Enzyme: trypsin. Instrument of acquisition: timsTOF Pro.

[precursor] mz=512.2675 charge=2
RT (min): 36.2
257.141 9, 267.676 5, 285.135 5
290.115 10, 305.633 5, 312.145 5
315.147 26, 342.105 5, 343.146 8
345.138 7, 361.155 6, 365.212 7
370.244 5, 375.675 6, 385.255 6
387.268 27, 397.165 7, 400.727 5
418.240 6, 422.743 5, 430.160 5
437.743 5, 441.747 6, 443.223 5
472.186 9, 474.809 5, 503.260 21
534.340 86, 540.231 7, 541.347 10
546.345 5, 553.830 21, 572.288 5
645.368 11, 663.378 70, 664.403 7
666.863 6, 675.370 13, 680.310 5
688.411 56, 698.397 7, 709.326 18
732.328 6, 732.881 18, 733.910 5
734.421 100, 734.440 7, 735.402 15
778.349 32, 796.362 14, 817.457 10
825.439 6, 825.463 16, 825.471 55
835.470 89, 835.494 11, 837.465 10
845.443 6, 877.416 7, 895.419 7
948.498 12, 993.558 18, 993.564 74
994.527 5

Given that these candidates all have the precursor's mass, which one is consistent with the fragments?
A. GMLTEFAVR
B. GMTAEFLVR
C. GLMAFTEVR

Answer B: GMTAEFLVR. How many b and y ions does each candidate match? 2 for A, 9 for B and 0 for C.

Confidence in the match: 99%
Identified fragments: 387.27 is y3; 534.34 is y4; 267.68 is y4(2+); 663.38 is y5; 734.42 is y6; 835.47 is y7; 418.24 is y7(2+); 290.12 is b3; 361.16 is b4; 370.24 is y3-17; 645.37 is y5-18; 817.46 is y7-18; 948.50 is y8-18; 343.15 is b4-18; 472.19 is b5-18; 732.33 is b7-18; 503.26 is parent-18(2+)